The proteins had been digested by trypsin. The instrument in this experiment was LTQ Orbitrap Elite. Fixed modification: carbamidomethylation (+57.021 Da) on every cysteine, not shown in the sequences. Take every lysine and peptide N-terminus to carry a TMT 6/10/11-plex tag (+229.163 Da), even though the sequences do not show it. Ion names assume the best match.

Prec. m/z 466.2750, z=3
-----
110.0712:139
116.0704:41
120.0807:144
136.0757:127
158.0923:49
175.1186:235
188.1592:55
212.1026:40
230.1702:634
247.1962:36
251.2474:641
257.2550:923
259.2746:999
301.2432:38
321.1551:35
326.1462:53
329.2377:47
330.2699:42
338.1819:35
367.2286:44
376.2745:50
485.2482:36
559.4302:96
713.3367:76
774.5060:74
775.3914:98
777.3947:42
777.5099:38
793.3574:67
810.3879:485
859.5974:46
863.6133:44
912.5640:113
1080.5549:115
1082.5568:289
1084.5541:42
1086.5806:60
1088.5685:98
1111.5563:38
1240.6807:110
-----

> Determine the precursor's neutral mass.
Mass (neutral) 1395.803 Da, computed as (m/z − 1.00728) × 3.

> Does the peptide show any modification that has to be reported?
No modification to report.

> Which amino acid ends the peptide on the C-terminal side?
Arginine (R)

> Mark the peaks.
m/z 175.1186: y1 +R
m/z 338.1819: y2 +Y
m/z 485.2482: y3 +F
m/z 713.3367: y5 +NN
m/z 810.3879: y6 +P
m/z 912.5640: b4
m/z 158.0923: y1-NH3
m/z 321.1551: y2-NH3
m/z 793.3574: y6-NH3
m/z 559.4302: a1
m/z 326.1462: internal-PNN
m/z 120.0807: immonium F
m/z 136.0757: immonium Y
m/z 230.1702: cleaved tag

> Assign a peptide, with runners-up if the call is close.
#1 KPNNFYR | 99%

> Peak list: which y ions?
y1, y2, y3, y5 and y6.